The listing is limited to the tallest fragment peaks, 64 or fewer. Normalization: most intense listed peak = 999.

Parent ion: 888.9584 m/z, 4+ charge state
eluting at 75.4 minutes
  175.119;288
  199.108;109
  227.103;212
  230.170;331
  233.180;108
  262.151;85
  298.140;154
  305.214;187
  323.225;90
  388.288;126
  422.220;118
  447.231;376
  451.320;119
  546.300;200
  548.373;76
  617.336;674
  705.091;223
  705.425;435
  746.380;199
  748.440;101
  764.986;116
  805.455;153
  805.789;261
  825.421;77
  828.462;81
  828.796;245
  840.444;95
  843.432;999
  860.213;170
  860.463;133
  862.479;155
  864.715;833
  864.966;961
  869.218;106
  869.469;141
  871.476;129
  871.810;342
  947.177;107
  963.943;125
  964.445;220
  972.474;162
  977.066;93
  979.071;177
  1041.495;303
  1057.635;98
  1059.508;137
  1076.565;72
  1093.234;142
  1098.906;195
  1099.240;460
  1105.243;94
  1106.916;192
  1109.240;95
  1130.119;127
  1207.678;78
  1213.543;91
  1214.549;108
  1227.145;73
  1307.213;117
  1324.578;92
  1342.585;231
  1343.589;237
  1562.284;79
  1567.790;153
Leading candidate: [TMTpro]-LT[Phospho]MLESPLEGISHYHINLDETQVPK[TMTpro] (confidence 60%); else something else (confidence 40%)
Precursor neutral mass: 3551.804 Da
Interpreted peaks: 305.214 [intact tag]; 451.320 [y1]; 548.373 [y2]; 825.421 [b4-H2O]; 843.432 [b4]; 972.474 [b5]; 1041.495 [b6-H2O]; 1059.508 [b6]

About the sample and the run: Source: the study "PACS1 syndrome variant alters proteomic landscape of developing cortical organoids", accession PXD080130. Sampled organism(s): Homo sapiens. Recorded for this sample: material: cortical organoids. Proteins were digested with trypsin. Instrument: Orbitrap Fusion Lumos; fragmentation: HCD.